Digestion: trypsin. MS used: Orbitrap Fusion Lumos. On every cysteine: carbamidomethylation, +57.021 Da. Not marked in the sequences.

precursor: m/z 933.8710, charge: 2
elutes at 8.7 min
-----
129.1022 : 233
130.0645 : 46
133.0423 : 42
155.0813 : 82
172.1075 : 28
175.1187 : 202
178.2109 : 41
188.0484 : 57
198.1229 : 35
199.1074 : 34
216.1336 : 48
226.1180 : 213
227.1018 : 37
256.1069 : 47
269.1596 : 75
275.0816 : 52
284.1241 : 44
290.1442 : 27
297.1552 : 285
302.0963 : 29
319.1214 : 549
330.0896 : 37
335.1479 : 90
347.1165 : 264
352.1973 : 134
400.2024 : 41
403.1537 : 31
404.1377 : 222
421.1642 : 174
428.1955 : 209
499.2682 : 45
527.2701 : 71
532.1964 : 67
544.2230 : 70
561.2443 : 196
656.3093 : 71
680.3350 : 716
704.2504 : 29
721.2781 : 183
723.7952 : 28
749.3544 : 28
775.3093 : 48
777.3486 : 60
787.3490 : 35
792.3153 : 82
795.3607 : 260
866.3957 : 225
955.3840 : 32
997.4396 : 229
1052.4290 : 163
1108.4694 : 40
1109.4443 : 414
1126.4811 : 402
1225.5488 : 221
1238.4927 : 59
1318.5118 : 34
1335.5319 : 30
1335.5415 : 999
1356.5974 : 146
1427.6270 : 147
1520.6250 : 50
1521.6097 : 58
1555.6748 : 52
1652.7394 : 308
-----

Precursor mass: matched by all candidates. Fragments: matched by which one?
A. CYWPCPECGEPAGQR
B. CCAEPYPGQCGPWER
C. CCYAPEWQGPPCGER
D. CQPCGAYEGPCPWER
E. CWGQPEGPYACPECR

CWGQPEGPYACPECR, candidate E.

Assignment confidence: secure, 99%
Fragment matches: a1 133.0423 | internal GP 155.0813 | y1 175.1187 | internal QP-CO 198.1229 | internal PE-CO 199.1074 | internal QP 226.1180 | internal PE 227.1018 | internal PEG 284.1241 | a2 319.1214 | y2 335.1479 | b2 347.1165 | b3 404.1377 | b4 532.1964 | y4-NH3 544.2230 | y4 561.2443 | y5-NH3 704.2504 | y5 721.2781 | y12-NH3++ 723.7952 | y6 792.3153 | y7 955.3840 | y8 1052.4290 | y9 1109.4443 | y10 1238.4927 | y11-NH3 1318.5118 | y11 1335.5415 | y13 1520.6250